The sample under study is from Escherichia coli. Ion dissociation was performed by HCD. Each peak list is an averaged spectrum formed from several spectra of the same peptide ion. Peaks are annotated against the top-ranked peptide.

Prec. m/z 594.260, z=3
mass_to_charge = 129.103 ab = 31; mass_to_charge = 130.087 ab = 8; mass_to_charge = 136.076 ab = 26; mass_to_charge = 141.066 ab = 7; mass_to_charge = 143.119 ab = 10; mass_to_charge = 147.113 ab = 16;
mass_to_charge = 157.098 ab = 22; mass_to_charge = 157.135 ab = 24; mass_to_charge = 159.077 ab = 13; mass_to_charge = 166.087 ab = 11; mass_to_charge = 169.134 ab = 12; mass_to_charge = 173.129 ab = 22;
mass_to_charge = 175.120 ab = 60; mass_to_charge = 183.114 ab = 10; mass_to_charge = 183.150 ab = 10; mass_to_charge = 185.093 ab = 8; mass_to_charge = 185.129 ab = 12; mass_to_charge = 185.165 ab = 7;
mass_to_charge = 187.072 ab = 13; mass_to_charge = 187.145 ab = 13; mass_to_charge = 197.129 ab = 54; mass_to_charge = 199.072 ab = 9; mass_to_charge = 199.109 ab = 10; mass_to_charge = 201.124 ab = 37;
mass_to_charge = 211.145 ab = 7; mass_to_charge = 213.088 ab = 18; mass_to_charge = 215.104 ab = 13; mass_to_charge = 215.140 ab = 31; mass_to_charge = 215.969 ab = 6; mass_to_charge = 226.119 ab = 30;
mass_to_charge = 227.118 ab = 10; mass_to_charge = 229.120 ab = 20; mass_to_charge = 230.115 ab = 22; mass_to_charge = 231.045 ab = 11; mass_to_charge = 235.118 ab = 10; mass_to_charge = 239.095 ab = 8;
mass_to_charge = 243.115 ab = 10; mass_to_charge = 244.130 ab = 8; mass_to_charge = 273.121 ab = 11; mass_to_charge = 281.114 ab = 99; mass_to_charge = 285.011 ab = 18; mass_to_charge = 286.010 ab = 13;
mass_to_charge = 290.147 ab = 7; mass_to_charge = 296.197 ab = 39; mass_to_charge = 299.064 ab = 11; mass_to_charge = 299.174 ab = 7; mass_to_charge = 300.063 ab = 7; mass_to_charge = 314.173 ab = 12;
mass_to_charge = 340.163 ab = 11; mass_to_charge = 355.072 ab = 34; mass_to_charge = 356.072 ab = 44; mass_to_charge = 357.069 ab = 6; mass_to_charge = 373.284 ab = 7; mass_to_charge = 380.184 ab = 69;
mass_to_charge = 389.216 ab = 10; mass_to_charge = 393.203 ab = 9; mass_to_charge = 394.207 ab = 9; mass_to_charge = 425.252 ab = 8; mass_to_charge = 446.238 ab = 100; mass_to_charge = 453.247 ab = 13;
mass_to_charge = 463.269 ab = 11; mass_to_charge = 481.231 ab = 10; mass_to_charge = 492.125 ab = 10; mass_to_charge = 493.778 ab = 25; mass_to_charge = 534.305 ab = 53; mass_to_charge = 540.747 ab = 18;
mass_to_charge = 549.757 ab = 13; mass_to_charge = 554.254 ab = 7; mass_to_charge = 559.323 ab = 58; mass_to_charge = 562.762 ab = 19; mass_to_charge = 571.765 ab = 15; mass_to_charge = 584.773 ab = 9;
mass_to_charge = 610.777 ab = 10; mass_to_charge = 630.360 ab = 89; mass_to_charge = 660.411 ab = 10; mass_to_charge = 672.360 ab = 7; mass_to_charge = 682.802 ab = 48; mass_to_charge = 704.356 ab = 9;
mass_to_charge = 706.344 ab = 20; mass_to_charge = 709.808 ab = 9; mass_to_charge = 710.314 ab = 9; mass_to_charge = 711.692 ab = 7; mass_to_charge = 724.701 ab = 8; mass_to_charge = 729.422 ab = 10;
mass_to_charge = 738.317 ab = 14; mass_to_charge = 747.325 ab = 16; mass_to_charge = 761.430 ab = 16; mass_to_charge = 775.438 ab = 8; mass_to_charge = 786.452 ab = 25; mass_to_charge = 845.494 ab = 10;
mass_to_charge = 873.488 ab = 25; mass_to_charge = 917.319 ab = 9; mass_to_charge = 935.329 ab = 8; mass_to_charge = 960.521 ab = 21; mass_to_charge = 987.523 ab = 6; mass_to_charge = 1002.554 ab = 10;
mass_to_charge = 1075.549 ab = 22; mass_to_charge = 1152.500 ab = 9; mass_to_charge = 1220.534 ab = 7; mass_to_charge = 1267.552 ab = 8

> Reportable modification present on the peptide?
Yes, this peptide has glutathionylation on C6.

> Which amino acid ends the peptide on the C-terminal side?
That is arginine (R).

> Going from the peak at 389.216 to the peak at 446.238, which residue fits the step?
With a residue mass of 57.021, glycine (G) matches the gap of 57.022.

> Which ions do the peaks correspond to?
175.12 y1, 290.15 y2, 389.22 y3, 446.24 y4, 559.32 y5, 630.36 y6, 729.42 y7, 786.45 y8, 873.49 y9, 747.33 y12²⁺, 157.10 b2, 273.12 y2-NH3, 738.32 y12-H2O²⁺, 129.10 a2, 226.12 int SGV-H2O, 244.13 int SGV

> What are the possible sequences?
{"VGMPDC[Glutathione]SGVALGVDR": 0.99}

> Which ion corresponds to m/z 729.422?
Peak at m/z 729.422, assigned y7: the last 7 residues (VALGVDR), charge 1+.

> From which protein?
Elongation factor P--(R)-beta-lysine ligase (epmA, P0A8N7), residues 289 to 303.

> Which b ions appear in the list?
b2.

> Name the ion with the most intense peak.
m/z 446.238: y4, the last 4 residues (GVDR), charge 1+.